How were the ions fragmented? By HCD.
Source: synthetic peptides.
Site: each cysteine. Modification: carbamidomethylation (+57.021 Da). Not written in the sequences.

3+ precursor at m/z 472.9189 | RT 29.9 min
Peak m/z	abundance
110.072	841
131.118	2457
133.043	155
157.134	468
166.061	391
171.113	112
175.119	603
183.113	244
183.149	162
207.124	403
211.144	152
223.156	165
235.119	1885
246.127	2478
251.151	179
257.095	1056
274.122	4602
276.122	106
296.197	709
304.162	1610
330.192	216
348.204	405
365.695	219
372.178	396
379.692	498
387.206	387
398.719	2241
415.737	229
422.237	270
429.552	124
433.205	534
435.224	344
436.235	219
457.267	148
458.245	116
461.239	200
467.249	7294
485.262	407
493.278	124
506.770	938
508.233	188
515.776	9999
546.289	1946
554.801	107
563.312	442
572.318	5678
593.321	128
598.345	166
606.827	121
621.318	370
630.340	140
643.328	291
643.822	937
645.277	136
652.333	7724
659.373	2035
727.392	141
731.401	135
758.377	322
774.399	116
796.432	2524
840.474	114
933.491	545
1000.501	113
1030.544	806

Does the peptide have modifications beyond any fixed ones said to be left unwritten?
None to report.

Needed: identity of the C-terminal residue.
It is arginine (R).

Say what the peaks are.
| m/z | ion |
|---|---|
| 110.072 | immonium H |
| 133.043 | immonium C(cam) |
| 175.119 | y1+ |
| 183.149 | internal LP-CO |
| 207.124 | internal PH-CO |
| 211.144 | internal LP |
| 223.156 | internal HI-CO |
| 235.119 | internal PH |
| 246.127 | a2+ |
| 251.151 | internal HI |
| 274.122 | b2+ |
| 304.162 | y2+ |
| 330.192 | y5++ |
| 348.204 | internal LPH |
| 372.178 | internal PHH |
| 379.692 | b6++ |
| 387.206 | b3+ |
| 398.719 | y6++ |
| 433.205 | y3+ |
| 435.224 | y10+++ |
| 436.235 | b7++ |
| 458.245 | y7-H2O++ |
| 467.249 | y7++ |
| 485.262 | internal LPHH |
| 493.278 | internal HILE |
| 506.770 | y8-H2O++ |
| 508.233 | internal CLPH |
| 515.776 | y8++ |
| 546.289 | y4+ |
| 563.312 | y9-H2O++ |
| 572.318 | y9++ |
| 593.321 | a5+ |
| 598.345 | internal PHHIL |
| 621.318 | b5+ |
| 643.328 | y10-H2O++ |
| 643.822 | y10-NH3++ |
| 652.333 | y10++ |
| 659.373 | y5+ |
| 727.392 | internal PHHILE |
| 758.377 | b6+ |
| 796.432 | y6+ |
| 933.491 | y7+ |
| 1030.544 | y8+ |

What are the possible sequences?
  LCLPHHILEER: 0.99